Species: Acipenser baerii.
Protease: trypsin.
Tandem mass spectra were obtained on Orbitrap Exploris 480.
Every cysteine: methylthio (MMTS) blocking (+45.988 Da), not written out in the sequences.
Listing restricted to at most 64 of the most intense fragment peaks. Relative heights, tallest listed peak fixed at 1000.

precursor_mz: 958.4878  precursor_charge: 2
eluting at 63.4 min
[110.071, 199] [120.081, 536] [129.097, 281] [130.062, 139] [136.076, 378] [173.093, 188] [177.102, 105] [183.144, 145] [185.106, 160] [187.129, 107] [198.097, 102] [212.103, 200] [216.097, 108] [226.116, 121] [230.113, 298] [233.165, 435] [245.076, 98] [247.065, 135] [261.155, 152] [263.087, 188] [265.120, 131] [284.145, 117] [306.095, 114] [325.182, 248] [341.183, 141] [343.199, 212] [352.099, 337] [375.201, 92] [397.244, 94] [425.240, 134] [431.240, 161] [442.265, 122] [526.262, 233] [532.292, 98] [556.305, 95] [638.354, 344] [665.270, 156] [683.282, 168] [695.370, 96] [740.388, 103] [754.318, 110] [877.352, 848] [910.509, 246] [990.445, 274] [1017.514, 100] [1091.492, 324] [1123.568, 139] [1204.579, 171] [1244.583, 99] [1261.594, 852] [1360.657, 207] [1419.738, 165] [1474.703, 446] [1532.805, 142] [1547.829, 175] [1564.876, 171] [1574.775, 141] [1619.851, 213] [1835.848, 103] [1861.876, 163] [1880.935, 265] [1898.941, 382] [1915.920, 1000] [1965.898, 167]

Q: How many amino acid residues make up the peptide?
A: Residue count: 18.

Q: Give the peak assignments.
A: y3 (352.099); y6 (665.270); y8 (877.352); y9 (990.445); y10 (1091.492); y11 (1204.579); y12 (1261.594); y13 (1360.657); y14 (1474.703); b2 (230.113); b3 (343.199); b4 (442.265); b5 (556.305); b15 (1564.876); y12-NH3 (1244.583); b2-H2O (212.103); b3-H2O (325.182); b4-NH3 (425.240); b6-NH3 (638.354); b7-NH3 (695.370); b15-NH3 (1547.829); int PDK (341.183); int PDKAN (526.262)

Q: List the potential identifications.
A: QTLVNVGLTLPDKANPCS, probability 0.99

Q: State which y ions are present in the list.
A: y3, y6, y8, y9, y10, y11, y12, y13 and y14.

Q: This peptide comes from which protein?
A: Ig mu chain C region (EOD39_18403, A0A444V141, Acipenser ruthenus), residues 227 to 244.